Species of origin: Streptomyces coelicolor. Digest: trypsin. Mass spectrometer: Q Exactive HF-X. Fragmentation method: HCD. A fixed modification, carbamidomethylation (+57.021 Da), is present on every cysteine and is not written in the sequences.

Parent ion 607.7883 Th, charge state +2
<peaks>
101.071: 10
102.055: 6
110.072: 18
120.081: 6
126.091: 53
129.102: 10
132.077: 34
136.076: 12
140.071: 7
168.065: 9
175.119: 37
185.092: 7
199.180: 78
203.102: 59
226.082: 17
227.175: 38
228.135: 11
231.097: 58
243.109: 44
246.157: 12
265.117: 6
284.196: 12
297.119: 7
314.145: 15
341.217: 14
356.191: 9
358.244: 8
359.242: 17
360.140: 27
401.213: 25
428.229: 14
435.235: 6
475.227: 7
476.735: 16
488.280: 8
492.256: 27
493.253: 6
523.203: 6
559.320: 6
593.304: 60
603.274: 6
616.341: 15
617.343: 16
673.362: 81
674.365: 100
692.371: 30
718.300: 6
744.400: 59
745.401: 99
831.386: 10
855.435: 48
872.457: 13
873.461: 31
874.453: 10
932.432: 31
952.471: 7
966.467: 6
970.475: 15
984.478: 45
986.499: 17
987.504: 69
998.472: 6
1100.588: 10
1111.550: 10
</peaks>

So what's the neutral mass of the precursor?
1213.562 Da, where the mass equals 2 times (m/z − 1.00728).

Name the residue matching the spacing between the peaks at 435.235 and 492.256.
The step is 57.021; glycine (G) has residue mass 57.021 and matches it.

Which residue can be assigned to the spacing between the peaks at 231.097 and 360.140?
It works out to 129.043, which fits glutamate (E) (residue mass 129.043).

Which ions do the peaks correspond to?
175.119 y1+ +R, 435.235 y3+ +PY, 492.256 y4+ +G, 593.304 y5+ +T, 692.371 y6+ +V, 855.435 y7+ +Y, 984.478 y8+ +E, 231.097 b2+ +TE, 360.140 b3+ +E, 523.203 b4+ +Y, 475.227 y4-NH3+, 674.365 y6-H2O+, 966.467 y8-H2O+, 203.102 a2+, 102.055 immonium E, 136.076 immonium Y

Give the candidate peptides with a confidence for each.
TEEYVTGPYR, very high
Probable co-eluting peptide: ILNQAGGAEIAR (2+), giving 227.175 b2+, 246.157 y2+, 341.217 b3+, 359.242 y3+, 488.280 y4+, 559.320 y5+, 616.341 y6+, 673.362 y7+, 744.400 y8+, 872.457 y9+, 986.499 y10+